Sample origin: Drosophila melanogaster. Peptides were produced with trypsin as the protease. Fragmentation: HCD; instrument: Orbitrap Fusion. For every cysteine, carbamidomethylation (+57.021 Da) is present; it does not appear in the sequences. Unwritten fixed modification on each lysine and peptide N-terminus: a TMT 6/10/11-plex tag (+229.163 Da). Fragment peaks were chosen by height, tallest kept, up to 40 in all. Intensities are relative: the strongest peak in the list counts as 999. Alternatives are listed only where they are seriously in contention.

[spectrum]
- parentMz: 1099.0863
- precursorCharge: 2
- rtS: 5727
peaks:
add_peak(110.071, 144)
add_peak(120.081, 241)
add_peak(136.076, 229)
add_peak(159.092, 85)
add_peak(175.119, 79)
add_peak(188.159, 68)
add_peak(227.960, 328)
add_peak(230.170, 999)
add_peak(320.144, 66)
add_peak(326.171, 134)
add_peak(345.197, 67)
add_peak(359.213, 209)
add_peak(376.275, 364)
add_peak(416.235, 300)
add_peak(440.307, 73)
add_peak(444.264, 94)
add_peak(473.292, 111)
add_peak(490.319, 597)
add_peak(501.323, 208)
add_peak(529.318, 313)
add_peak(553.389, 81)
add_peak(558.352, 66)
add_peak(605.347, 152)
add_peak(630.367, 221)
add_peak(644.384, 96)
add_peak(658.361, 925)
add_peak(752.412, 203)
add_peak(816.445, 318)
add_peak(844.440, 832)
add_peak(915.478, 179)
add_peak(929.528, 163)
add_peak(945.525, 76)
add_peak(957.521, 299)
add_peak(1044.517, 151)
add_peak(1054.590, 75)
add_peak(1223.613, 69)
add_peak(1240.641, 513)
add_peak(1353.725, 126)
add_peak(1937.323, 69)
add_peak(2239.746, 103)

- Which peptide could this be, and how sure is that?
  1) EGIEWIPVEYFDNK, 99%

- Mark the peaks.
  120.08 Imm-F; 136.08 Imm-Y; 159.09 Imm-W; 230.17 cleaved tag; 326.17 PVE internal; 359.21 b1; 376.28 y1; 416.24 b2; 473.29 y2-NH3; 490.32 y2; 501.32 a3; 529.32 b3; 605.35 y3; 630.37 a4; 658.36 b4; 752.41 y4; 816.45 a5; 844.44 b5; 915.48 y5; 929.53 a6; 957.52 b6; 1044.52 y6; 1223.61 y8-NH3; 1240.64 y8; 1353.73 y9

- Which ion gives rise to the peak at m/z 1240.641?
  The peak at m/z 1240.641 is y8: the last 8 residues (PVEYFDNK), charge 1+.

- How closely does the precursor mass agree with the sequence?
  The m/z should be 1099.0827 in theory, so the error is +3.3 ppm.

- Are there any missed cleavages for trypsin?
  None were missed.